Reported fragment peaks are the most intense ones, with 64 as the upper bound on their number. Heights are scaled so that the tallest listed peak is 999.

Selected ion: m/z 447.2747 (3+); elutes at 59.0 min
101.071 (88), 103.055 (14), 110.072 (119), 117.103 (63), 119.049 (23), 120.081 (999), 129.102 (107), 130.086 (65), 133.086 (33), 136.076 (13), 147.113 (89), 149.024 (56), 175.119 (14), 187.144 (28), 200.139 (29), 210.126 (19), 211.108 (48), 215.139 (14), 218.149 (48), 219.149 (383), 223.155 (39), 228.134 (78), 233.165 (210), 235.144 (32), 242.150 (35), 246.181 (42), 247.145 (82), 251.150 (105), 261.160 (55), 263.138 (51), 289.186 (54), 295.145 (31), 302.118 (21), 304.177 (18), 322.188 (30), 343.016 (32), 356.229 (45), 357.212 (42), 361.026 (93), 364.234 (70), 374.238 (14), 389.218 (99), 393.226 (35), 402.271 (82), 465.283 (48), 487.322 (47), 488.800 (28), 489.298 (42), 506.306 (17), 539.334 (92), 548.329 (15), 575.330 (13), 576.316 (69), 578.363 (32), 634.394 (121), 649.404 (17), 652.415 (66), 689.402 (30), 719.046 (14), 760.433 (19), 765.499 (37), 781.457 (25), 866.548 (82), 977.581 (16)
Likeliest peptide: VFVQTLLHLAAK
Chance of being right: 0.99
PTMs: none
Calculated mass: 1338.8024 Da
Error: -0.1 ppm
Bonds covered: 9 of 11
Protein match: Nuclear cap-binding protein subunit 1 (Ncbp1, Q3UYV9)
Location: 546-557
Cleavage: one end was not made by the enzyme
Order not fixed by the main ion series: V1-F2, V3-Q4
Ion assignments:
101.071 88 imm. Q
103.055 14 ?
110.072 119 imm. H
117.103 63 ?
119.049 23 ?
120.081 999 imm. F
129.102 107 y1-H2O
130.086 65 y1-NH3
133.086 33 ?
136.076 13 ?
147.113 89 y1
149.024 56 ?
175.119 14 ?
187.144 28 internal TL-CO
200.139 29 y2-H2O
210.126 19 ?
211.108 48 ?
215.139 14 internal TL
218.149 48 y2
219.149 383 a2
223.155 39 internal LH-CO
228.134 78 internal VQ
233.165 210 ?
235.144 32 ?
242.150 35 ?
246.181 42 ?
247.145 82 b2
251.150 105 internal LH
261.160 55 ?
263.138 51 ?
289.186 54 y3
295.145 31 ?
302.118 21 ?
304.177 18 ?
322.188 30 internal HLA
343.016 32 ?
356.229 45 ?
357.212 42 ?
361.026 93 ?
364.234 70 internal LLH
374.238 14 ?
389.218 99 ?
393.226 35 internal HLAA
402.271 82 y4
465.283 48 internal TLLH
487.322 47 ?
488.800 28 y9-H2O++
489.298 42 y9-NH3++
506.306 17 ?
539.334 92 y5
548.329 15 ?
575.330 13 ?
576.316 69 ?
578.363 32 ?
634.394 121 ?
649.404 17 ?
652.415 66 y6
689.402 30 ?
719.046 14 ?
760.433 19 ?
765.499 37 y7
781.457 25 ?
866.548 82 y8
977.581 16 y9-NH3

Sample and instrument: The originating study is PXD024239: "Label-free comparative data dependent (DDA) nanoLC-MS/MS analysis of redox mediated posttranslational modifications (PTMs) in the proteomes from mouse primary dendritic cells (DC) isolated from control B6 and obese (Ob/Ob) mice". In terms of species, the sample is from Mus musculus. Splenic dendritic cells (Flt3-L expanded) lysed; reduced (TCEP), alkylated (iodoacetamide), digested with Lys-C, trypsin and Glu-C; C18 desalted. Easy nLC 1000, 120 min gradient, Q Exactive HF positive DDA top15 HCD; technical duplicates. The sample was digested using trypsin. Mass spectrometer used: Q Exactive HF.